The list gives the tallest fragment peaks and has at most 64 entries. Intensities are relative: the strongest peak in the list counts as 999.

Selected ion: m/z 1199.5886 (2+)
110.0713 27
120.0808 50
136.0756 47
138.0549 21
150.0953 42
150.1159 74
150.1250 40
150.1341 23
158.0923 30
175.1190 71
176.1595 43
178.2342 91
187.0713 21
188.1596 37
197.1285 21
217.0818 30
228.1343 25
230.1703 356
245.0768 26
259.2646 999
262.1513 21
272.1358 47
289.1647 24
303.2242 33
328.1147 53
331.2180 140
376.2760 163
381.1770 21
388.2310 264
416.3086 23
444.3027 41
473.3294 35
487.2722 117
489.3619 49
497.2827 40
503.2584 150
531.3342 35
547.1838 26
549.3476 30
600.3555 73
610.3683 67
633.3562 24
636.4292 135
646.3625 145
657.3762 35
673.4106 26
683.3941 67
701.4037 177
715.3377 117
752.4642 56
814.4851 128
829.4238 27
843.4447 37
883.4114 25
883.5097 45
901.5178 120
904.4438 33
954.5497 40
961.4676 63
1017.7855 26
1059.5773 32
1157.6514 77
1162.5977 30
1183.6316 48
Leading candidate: (tmt)-TLSN(deam)EEGFESFVIPDDVGGR (very high)
Formula: C102[13C]4H161N24[15N]O38
Theoretical neutral mass: 2397.1539 Da
Precursor mass error: +3.6 ppm
Intensity explained: 33%
Cleavages seen: 11 of 19
From protein: Glucose-6-phosphate isomerase (pgi, P80860)
Position in protein: 188-207
Species: Bacillus subtilis
Precursor neutral mass: 2397.163 Da
Residues whose order the peaks leave open: F8-I13, P14-D15
Fragment assignments: 175.1190: y1; 289.1647: y3; 388.2310: y4; 503.2584: y5; 715.3377: y7; 331.2180: b1; 444.3027: b2; 531.3342: b3; 646.3625: b4; 904.4438: b6; 961.4676: b7; 158.0923: y1-NH3; 272.1358: y3-NH3; 303.2242: a1; 416.3086: a2; 328.1147: int PDD; 120.0808: imm(F); 230.1703: whole tag

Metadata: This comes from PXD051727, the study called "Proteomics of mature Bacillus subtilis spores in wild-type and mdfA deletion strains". In terms of species, the sample is from Bacillus subtilis PY79. Spores lysed in 8 M urea, reduced with TCEP, alkylated with chloroacetamide, digested with LysC and trypsin, C18 desalted, TMT10plex labelled, high-pH reversed-phase fractionated into 8 fractions; nano-UPLC C18 with Orbitrap Fusion Lumos HCD data-dependent acquisition. Protease for the digest: trypsin.